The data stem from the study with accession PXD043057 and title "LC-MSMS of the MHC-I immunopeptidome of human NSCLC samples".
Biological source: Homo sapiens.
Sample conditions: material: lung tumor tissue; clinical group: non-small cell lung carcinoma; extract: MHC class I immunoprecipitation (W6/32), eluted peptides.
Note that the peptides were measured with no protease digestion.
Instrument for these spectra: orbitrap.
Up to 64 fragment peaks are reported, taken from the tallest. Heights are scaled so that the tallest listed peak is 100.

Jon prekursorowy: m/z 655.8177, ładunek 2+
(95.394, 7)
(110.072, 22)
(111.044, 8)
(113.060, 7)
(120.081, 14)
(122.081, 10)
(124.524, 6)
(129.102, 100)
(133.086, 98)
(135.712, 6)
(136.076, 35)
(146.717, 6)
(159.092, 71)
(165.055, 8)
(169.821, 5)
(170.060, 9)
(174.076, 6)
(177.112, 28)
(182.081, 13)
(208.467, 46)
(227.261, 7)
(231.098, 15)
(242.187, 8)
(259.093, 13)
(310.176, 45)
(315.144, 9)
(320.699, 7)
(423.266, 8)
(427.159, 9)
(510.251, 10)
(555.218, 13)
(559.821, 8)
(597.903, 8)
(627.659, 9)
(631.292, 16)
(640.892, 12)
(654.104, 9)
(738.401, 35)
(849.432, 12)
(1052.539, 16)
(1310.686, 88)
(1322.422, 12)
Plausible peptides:
#1 EEWQSEVLKY (confident, 99%)
Chemical formula: C60H87N13O20 | Calculated mass: 1309.6190 Da | Cleavages seen: 5 of 9 | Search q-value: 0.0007 | Source protein: Myeloid leukemia factor 1 (MLF1, P58340) | Location: 197-206
Annotated peaks:
(95.394, 7) "?"
(110.072, 22) "?"
(111.044, 8) "?"
(113.060, 7) "?"
(120.081, 14) "?"
(122.081, 10) "?"
(124.524, 6) "?"
(129.102, 100) "?"
(133.086, 98) "?"
(135.712, 6) "?"
(136.076, 35) "Imm-Y"
(146.717, 6) "?"
(159.092, 71) "Imm-W"
(165.055, 8) "?"
(169.821, 5) "?"
(170.060, 9) "?"
(174.076, 6) "?"
(177.112, 28) "?"
(182.081, 13) "y(1)"
(208.467, 46) "?"
(227.261, 7) "?"
(231.098, 15) "a(2)"
(242.187, 8) "?"
(259.093, 13) "b(2)"
(310.176, 45) "y(2)"
(315.144, 9) "?"
(320.699, 7) "?"
(423.266, 8) "y(3)"
(427.159, 9) "b(3)-H2O"
(510.251, 10) "?"
(555.218, 13) "b(4)-H2O"
(559.821, 8) "?"
(597.903, 8) "?"
(627.659, 9) "?"
(631.292, 16) "?"
(640.892, 12) "?"
(654.104, 9) "?"
(738.401, 35) "y(6)"
(849.432, 12) "y(7)-NH3"
(1052.539, 16) "y(8)"
(1310.686, 88) "?"
(1322.422, 12) "?"